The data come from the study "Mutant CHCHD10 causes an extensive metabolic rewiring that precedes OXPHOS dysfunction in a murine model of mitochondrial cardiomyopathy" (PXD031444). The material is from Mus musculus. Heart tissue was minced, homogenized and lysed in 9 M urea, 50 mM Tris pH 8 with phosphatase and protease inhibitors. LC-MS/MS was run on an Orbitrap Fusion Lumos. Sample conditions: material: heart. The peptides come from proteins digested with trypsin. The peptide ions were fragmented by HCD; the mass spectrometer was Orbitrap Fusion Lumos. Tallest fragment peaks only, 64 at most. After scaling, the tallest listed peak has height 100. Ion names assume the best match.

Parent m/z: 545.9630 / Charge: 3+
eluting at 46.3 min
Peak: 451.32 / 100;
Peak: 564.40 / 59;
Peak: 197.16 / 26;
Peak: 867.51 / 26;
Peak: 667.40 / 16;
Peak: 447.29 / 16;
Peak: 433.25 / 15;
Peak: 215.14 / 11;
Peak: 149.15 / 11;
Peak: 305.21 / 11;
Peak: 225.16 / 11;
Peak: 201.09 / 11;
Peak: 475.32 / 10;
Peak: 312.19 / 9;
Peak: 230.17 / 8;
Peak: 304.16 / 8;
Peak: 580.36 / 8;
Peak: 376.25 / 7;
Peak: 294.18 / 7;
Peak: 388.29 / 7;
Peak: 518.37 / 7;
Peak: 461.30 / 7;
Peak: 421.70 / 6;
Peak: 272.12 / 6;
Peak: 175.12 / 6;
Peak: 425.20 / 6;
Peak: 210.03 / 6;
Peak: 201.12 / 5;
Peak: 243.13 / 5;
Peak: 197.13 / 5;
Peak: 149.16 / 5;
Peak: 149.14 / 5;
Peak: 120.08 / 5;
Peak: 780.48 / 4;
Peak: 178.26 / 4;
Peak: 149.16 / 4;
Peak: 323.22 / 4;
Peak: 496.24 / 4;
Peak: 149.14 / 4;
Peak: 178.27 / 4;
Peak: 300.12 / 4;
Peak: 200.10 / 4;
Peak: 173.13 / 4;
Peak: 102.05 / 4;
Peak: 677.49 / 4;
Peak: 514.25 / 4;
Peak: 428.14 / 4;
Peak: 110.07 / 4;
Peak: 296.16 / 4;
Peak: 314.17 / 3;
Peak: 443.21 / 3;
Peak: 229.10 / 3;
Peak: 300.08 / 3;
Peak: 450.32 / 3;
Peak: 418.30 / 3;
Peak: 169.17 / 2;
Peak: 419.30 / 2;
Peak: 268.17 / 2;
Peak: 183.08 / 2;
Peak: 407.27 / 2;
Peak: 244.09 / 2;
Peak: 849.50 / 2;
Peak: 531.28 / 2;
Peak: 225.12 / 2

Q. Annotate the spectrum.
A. y1 +K[TMTpro] 451.32; y2 +L 564.40; y3 +I 677.49; b2 +EL 243.13; b3 +A 314.17; b4 +E 443.21; b5 +A 514.25; b2-H2O 225.12; b3-H2O 296.16; b4-H2O 425.20; b5-H2O 496.24; a1 102.05; a2 215.14; int. AEA 272.12; tag ion 305.21

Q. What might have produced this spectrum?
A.
1. ELAEAQDDSILK[TMTpro]	almost certain